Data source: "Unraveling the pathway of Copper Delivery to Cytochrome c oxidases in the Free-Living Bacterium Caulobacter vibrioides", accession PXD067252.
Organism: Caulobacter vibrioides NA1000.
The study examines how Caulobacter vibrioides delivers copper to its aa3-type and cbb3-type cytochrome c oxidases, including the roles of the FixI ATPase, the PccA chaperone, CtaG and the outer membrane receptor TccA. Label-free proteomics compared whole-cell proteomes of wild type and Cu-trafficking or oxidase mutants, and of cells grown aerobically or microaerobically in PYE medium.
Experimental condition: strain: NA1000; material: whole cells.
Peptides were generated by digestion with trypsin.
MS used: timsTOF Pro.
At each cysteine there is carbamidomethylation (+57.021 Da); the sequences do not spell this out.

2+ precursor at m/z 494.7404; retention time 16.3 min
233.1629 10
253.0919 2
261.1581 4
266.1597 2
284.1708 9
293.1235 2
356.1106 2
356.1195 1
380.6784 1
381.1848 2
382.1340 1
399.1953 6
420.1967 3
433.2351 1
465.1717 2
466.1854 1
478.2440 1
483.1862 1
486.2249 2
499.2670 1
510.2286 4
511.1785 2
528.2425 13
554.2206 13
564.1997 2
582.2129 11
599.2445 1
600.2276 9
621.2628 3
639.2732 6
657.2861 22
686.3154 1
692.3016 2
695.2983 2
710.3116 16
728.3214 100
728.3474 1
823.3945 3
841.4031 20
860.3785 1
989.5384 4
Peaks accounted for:
| m/z | ion |
|---|---|
| 284.1708 | y2 +HK |
| 399.1953 | y3 +D |
| 528.2425 | y4 +E |
| 657.2861 | y5 +E |
| 728.3214 | y6 +A |
| 841.4031 | y7 +L |
| 261.1581 | b2 +FL |
| 266.1597 | y2-H2O |
| 381.1848 | y3-H2O |
| 510.2286 | y4-H2O |
| 639.2732 | y5-H2O |
| 710.3116 | y6-H2O |
| 823.3945 | y7-H2O |
| 233.1629 | a2 |
| 486.2249 | p-NH3++ |
| 253.0919 | internal DH |
| 382.1340 | internal EDH |
| 511.1785 | internal EEDH |
Best match: FLAEEDHK (confident)
PTMs: none | Precursor error: +0.1 ppm | Bond coverage: 6 of 7